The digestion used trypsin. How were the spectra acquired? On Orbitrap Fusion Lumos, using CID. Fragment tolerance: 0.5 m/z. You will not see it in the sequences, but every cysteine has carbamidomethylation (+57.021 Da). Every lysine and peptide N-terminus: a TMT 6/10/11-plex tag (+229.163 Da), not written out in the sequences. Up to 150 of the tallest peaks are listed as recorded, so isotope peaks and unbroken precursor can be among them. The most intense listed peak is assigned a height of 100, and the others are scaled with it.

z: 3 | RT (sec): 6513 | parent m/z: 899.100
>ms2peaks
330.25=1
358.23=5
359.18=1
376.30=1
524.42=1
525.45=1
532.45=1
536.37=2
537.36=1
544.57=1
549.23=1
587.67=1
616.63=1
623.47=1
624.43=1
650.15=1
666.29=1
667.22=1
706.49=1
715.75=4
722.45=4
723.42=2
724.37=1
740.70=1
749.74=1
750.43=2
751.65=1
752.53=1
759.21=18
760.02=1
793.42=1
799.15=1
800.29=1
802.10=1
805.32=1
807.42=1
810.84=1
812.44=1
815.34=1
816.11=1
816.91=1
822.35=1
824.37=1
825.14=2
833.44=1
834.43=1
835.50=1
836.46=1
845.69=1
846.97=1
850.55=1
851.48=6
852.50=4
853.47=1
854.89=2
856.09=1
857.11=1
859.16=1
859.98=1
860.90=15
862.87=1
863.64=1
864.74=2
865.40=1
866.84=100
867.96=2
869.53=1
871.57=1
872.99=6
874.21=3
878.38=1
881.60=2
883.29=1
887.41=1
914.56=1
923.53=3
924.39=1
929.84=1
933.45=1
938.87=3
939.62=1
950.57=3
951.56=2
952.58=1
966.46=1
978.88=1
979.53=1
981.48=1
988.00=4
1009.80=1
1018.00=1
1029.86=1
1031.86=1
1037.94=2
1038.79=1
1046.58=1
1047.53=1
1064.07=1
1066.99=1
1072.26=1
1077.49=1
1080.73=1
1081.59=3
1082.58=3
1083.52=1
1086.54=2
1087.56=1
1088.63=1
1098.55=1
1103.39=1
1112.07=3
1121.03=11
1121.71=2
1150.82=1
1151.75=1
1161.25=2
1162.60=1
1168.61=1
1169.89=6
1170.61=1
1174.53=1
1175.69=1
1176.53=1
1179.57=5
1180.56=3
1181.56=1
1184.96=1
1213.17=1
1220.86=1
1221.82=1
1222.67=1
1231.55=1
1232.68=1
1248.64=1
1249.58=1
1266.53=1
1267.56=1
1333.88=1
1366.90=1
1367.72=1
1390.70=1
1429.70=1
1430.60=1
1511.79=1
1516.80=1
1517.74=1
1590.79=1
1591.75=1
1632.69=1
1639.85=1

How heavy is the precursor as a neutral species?
With 1.00728 as the proton mass, (m/z − 1.00728) × 3 = 2694.278 Da.

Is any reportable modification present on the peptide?
Yes. Modification entry: phosphorylation on S3.

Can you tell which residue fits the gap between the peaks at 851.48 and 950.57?
The match is valine (V): gap 99.09, residue mass 99.07.

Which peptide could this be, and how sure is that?
QPS[Phospho]VETLDSPTGSHVEWCK
Assignment confidence: 0.95
Also possible: none

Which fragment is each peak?
mz,ion
358.23,b1
359.18,b1 13C
536.37,y2
537.36,y2 13C
722.45,y3
723.42,y3 13C
759.21,y11++
851.48,y4
852.50,y4 13C
866.84,precursor-H3PO4+++
872.99,y13++
938.87,b16-H3PO4++
950.57,y5
1081.59,b8-H3PO4
1121.03,y17++
1169.89,y18++
1179.57,b8
1180.56,b8 13C